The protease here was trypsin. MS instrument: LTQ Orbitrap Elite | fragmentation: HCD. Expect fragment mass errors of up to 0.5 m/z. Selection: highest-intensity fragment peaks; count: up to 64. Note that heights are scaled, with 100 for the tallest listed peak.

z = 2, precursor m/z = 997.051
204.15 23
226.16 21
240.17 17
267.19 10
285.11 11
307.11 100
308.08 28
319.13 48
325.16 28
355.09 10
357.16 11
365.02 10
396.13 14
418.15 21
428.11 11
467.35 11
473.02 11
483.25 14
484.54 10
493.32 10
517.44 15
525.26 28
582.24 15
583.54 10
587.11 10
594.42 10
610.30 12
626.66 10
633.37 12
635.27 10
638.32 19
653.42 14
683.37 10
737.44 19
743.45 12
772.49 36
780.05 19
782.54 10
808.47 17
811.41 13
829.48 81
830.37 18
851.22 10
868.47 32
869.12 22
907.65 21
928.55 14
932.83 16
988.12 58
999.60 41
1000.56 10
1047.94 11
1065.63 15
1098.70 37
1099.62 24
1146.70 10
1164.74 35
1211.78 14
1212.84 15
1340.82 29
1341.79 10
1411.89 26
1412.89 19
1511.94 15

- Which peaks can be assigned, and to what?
  204.15 y2, 319.13 y3, 418.15 y4, 517.44 y5, 772.49 y8, 829.48 y9, 928.55 y10, 999.60 y11, 1098.70 y12, 1211.78 y13, 1340.82 y14, 1411.89 y15, 868.47 y18++, 932.83 y19++, 483.25 b4, 582.24 b5, 653.42 b6, 782.54 b7, 1065.63 b10, 1164.74 b11, 240.17 b2-H2O, 1146.70 b11-H2O, 988.12 precursor-H2O++, 830.37 y9 13C, 1000.56 y11 13C, 1099.62 y12 13C, 1341.79 y14 13C, 1412.89 y15 13C

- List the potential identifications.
  EKPQVAEIVAVGPGTVVDGK
Probability: 99%

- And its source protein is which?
  Co-chaperonin GroES (groES, B8I5V9, Ruminiclostridium cellulolyticum), residues 33 to 52.

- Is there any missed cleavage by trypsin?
  No missed sites.